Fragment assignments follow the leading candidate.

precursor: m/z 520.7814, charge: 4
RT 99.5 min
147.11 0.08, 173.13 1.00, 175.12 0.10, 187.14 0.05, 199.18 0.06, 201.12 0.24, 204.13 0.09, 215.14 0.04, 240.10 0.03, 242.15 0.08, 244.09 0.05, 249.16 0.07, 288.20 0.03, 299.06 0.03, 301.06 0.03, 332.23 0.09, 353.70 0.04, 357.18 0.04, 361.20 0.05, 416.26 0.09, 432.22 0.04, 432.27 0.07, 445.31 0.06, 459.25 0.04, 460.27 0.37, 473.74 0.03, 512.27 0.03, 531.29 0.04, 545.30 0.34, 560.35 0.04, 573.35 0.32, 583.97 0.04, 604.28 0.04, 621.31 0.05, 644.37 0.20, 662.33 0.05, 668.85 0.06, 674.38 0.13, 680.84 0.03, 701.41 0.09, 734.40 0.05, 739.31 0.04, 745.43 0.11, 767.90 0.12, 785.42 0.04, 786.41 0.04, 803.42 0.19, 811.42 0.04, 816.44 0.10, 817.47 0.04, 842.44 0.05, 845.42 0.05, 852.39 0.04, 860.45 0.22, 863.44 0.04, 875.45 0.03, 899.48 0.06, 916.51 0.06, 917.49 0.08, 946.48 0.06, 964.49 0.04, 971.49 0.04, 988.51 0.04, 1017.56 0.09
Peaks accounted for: y1 at 147.11 | y2 at 204.13 | y3 at 332.23 | y4 at 445.31 | y6 at 674.38 | y7 at 803.42 | y8 at 916.51 | y9 at 1017.56 | b2 at 201.12 | y7-18 at 785.42 | y8-17 at 899.48 | y14-17^2+ at 811.42 | y15-17^2+ at 875.45 | b8-17 at 917.49 | b8-17^2+ at 459.25 | a2 at 173.13 | int. NLE at 357.18
Leading candidate: SIIQQHNLETLENDIKGK (0.99)
Mods: none; Mass error: +0.2 ppm; Intensity explained: 39%; Bonds covered: 9 of 17; Protein: Phosphatidylinositol 4-phosphate 3-kinase C2 domain-containing subunit alpha (PIK3C2A, O00443); Location: 857-874; Species: Homo sapiens; Precursor neutral mass: 2079.096 Da
Likely also present: RGFVLQDTVEQLR (3+, m/z 520.96): y1 at 175.12 | y2 at 288.20 | b3 at 361.20 | y3 at 416.26 | b4 at 460.27 | b5 at 573.35 | y5 at 644.37 | b6 at 701.41 | y7 at 860.45 | y8 at 988.51

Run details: The study covers Homo sapiens and Mus musculus. The proteins underwent trypsin digestion. MS instrument: Q Exactive.